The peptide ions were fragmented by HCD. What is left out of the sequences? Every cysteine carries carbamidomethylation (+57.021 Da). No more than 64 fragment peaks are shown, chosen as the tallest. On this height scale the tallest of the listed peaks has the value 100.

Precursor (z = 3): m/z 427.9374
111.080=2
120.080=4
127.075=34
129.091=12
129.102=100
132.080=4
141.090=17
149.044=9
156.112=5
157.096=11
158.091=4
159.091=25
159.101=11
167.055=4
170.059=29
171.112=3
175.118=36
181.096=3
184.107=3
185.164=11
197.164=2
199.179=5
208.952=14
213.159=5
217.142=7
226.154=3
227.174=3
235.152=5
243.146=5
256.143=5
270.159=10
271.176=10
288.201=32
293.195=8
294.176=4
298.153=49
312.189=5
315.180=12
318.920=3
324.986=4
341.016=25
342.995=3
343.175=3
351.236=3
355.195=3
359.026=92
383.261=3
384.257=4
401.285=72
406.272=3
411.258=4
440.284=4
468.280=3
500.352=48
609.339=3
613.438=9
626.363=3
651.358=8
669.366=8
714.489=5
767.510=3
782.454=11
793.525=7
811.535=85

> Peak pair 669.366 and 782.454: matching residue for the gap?
Taking the difference yields 113.088, in agreement with leucine or isoleucine (L/I), residue mass 113.084.

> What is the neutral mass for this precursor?
The value is 1280.790 Da, the product of (m/z − 1.00728) and 3.

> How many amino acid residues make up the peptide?
Residues: 11.

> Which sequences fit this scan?
GVWKPTLVILR
Assignment confidence: firm

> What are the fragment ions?
175.118: y1+ +R
288.201: y2+ +L
401.285: y3+ +I
500.352: y4+ +V
613.438: y5+ +L
714.489: y6+ +T
811.535: y7+ +P
406.272: y7++
157.096: b2+ +GV
343.175: b3+ +W
669.366: b6+ +KPT
782.454: b7+ +L
158.091: y1-NH3+
271.176: y2-NH3+
384.257: y3-NH3+
793.525: y7-H2O+
651.358: b6-H2O+
129.102: a2+
315.180: a3+
185.164: internal-LV-CO
199.179: internal-IL-CO
213.159: internal-LV
226.154: internal-KP
227.174: internal-IL
312.189: internal-PTL
411.258: internal-PTLV
440.284: internal-KPTL
159.091: immonium W

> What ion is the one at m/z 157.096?
m/z 157.096 = b2+; the first 2 residues (GV), charge 1+.

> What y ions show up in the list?
y1, y2, y3, y4, y5, y6 and y7.

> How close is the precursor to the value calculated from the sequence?
With a calculated m/z of 427.9396, the error comes to -5.1 ppm.